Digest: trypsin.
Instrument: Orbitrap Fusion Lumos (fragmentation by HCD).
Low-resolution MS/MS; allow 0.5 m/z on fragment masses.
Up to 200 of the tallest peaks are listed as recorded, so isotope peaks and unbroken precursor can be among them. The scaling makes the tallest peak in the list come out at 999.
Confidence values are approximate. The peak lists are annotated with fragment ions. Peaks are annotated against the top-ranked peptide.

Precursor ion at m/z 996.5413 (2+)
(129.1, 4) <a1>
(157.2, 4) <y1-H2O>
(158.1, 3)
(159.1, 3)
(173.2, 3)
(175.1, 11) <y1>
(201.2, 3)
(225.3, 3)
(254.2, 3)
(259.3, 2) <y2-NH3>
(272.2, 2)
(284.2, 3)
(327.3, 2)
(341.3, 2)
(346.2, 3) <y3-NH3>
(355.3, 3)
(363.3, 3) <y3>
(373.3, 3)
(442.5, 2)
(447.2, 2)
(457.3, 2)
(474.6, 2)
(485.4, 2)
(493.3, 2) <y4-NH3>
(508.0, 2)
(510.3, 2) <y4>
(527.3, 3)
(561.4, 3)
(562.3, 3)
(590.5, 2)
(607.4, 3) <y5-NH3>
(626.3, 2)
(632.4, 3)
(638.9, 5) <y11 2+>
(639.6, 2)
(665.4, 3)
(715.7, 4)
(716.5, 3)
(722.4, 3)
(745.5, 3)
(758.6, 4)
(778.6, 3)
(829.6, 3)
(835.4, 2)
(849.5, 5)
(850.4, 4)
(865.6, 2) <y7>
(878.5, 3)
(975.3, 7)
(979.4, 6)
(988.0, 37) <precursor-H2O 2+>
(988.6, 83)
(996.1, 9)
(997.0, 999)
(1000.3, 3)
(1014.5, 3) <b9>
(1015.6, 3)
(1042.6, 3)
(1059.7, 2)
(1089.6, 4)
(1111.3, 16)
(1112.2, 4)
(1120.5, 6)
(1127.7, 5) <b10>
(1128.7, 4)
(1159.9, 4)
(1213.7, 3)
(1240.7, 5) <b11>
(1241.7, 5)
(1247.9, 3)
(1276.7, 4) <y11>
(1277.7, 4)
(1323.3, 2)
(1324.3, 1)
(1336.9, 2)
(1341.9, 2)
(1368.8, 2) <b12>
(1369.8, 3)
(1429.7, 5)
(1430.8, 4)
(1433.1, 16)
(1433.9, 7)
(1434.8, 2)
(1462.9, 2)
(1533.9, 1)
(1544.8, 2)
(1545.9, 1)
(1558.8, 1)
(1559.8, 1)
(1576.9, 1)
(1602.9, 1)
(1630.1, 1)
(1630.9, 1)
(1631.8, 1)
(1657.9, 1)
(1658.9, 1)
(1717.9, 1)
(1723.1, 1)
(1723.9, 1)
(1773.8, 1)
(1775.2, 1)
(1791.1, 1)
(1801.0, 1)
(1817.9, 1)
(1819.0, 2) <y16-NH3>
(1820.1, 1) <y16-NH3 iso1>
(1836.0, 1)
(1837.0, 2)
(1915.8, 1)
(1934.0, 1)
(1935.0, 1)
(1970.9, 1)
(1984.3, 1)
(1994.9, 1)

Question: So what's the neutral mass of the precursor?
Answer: M = (m/z − 1.00728) × 2 = 1991.068 Da.

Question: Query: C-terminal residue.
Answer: Residue: arginine (R).

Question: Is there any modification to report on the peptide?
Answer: Negative.

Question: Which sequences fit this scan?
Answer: RLFNGQQGIIIQNFSTR (prob. 99%)

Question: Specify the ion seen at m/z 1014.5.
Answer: The peak at m/z 1014.5 is assigned to b9, which represents the first 9 residues (RLFNGQQGI), charge 1+.